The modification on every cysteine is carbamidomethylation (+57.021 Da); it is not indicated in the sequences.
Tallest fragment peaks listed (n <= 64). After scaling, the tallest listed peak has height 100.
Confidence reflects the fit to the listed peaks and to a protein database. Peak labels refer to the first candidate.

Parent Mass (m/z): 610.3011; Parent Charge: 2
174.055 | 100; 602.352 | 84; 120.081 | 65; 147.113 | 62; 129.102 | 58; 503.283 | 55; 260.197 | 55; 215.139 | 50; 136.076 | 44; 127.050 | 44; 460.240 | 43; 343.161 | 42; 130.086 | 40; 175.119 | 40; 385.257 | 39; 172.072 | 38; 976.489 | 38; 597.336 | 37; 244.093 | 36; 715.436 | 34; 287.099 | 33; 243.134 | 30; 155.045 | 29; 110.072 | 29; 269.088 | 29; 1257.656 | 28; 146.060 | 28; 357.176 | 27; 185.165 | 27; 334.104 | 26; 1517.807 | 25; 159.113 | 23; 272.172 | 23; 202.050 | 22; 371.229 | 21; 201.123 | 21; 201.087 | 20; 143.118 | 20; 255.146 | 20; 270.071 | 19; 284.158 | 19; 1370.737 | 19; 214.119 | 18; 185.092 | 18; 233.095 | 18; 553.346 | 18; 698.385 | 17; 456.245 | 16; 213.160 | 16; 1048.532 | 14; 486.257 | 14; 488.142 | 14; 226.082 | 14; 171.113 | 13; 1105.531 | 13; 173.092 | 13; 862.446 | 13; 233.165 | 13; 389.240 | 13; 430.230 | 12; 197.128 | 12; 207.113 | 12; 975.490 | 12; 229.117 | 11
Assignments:
m/z 147.113: y1 +K
m/z 260.197: y2 +L
m/z 389.240: y3 +E
m/z 503.283: y4 +N
m/z 602.352: y5 +V
m/z 715.436: y6 +I
m/z 1048.532: y8 +DW(+31.99)
m/z 172.072: b2 +GN
m/z 287.099: b3 +D
m/z 129.102: y1-H2O
m/z 130.086: y1-NH3
m/z 371.229: y3-H2O
m/z 486.257: y4-NH3
m/z 155.045: b2-NH3
m/z 269.088: b3-H2O
m/z 270.071: b3-NH3
m/z 488.142: b4-NH3
m/z 343.161: int VNE
m/z 357.176: int NEL
m/z 456.245: int IVNE
Leading candidate: GNDW(+31.99)IVNELK [probable]
Modified residues: dioxidation on W4
Molecular formula: C53H82N14O19
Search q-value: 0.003
Residues the ladder does not order: G1-N2

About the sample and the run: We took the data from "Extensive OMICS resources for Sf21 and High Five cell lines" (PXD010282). Organisms in this study: Spodoptera frugiperda and Trichoplusia ni. Experimental condition: strain: Sf21; material: cells; extract: tryptic peptides, high pH reversed-phase prefractionated; method: MaxQuant Andromeda peak list, HCD FTMS. The enzyme used for digestion was trypsin. The software merged each recognised isotope cluster into one peak at charge 1.